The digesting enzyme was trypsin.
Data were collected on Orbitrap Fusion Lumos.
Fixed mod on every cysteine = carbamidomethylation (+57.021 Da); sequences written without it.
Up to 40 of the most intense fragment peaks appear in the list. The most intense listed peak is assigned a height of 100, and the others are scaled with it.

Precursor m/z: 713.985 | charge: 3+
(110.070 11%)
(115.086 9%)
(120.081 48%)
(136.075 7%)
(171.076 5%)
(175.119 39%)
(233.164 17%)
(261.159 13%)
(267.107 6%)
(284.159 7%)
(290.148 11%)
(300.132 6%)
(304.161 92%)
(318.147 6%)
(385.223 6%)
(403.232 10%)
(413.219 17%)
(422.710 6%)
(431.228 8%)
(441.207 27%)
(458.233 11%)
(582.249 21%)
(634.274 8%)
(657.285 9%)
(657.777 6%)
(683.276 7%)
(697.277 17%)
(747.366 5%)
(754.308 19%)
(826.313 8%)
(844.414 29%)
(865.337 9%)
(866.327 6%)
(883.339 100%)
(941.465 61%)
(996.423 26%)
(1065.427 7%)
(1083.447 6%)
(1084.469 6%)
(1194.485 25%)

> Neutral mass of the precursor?
2138.933 Da, which is the difference m/z − 1.00728 multiplied by 3.

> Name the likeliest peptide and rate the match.
HEWTEALGCDPPLSQDER
Certainty: 0.99

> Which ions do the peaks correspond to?
175.119  y1+
304.161  y2+
634.274  y5+
747.366  y6+
844.414  y7+
422.710  y7++
941.465  y8+
267.107  b2+
683.276  b5+
754.308  b6+
110.070  immonium H

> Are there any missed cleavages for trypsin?
No missed cleavages.

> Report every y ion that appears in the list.
y1, y2, y5, y6, y7 and y8.

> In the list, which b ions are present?
b2, b5 and b6.